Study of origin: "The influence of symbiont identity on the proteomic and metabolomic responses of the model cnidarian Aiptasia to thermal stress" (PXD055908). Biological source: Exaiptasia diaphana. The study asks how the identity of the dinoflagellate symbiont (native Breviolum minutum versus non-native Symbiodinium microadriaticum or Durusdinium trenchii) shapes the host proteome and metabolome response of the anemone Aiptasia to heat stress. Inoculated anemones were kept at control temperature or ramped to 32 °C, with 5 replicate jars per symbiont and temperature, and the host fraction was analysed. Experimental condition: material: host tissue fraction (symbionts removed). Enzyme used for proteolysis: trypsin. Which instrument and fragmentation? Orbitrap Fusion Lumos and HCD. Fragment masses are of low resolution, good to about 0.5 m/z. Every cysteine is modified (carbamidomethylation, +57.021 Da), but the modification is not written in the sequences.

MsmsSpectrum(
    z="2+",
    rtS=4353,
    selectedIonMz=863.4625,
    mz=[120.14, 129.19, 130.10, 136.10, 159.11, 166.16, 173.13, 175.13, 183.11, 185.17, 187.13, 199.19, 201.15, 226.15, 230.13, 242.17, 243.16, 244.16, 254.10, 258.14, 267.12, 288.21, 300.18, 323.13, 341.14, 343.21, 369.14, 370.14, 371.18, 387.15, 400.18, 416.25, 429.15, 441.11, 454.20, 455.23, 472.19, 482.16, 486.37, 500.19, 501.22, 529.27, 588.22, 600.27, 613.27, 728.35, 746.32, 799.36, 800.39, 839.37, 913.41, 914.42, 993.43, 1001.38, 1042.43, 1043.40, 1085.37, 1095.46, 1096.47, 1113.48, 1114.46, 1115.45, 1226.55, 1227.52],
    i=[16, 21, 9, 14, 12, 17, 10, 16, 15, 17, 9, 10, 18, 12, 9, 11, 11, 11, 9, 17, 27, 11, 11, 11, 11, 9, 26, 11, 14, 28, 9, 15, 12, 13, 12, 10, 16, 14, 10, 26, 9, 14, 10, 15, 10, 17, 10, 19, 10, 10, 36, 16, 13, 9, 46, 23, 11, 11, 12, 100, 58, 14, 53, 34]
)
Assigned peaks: y1+ = 175.13, b3-H2O+ = 254.10, y2+ = 288.21, b4-H2O+ = 369.14, b4+ = 387.15, y3+ = 416.25, a5+ = 472.19, b5-H2O+ = 482.16, b5+ = 500.19, b5+ 13C = 501.22, y4+ = 529.27, y5+ = 600.27, b6+ = 613.27, y6+ = 728.35, y7+ = 799.36, y7+ 13C = 800.39, y8+ = 913.41, y8+ 13C = 914.42, y9+ = 1042.43, y9+ 13C = 1043.40, y10-H2O+ = 1095.46, y10-NH3+ = 1096.47, y10+ = 1113.48, y10+ 13C = 1114.46, y11+ = 1226.55, y11+ 13C = 1227.52
Hits:
- EAADIIAENAQALQLR (very strong)
Elemental formula: C73H124N22O26
Monoisotopic mass: 1724.9057 Da
Mass error: +2.7 ppm
Matched intensity: 58%
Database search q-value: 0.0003
Precursor neutral mass: 1724.910 Da